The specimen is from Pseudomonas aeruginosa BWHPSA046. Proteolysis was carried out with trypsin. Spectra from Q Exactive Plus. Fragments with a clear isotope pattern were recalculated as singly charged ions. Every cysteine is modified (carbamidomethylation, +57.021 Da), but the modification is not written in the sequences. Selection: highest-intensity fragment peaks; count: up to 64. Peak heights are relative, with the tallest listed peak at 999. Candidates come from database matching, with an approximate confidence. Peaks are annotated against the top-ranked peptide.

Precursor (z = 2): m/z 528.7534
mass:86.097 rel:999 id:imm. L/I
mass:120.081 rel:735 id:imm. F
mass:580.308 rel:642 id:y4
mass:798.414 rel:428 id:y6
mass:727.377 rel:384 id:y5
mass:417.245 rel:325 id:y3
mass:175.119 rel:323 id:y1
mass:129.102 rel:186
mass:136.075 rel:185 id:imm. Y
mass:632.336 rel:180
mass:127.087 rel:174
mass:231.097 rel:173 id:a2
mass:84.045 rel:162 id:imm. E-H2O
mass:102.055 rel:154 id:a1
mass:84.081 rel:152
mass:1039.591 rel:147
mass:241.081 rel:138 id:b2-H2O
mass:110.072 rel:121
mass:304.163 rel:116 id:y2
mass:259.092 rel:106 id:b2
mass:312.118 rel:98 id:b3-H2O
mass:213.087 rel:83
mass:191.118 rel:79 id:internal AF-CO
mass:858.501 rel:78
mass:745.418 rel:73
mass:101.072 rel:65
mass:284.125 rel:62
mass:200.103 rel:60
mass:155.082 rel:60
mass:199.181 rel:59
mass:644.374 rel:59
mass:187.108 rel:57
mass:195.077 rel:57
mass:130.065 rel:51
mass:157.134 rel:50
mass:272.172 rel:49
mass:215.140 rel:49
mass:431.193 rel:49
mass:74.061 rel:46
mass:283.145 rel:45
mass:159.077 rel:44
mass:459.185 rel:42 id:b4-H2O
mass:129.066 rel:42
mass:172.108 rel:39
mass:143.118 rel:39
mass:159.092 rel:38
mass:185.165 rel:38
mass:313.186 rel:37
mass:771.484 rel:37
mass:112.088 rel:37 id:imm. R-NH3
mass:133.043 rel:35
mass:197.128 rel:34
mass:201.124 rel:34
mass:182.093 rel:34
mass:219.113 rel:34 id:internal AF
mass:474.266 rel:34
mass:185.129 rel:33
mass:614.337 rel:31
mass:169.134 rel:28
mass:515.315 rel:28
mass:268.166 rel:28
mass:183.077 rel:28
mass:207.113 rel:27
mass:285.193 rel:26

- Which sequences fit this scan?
  EEAFYLER (99%)

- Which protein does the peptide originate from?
  FAD-dependent oxidoreductase (nasD, A0A0C7CWJ1), residues 743 to 750; number of other genes with the same peptide: 5.

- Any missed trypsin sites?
  The peptide contains none.

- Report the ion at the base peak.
  The peak at m/z 86.097 comes from imm. L/I, that is, the immonium ion of leucine or isoleucine.

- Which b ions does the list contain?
  b2.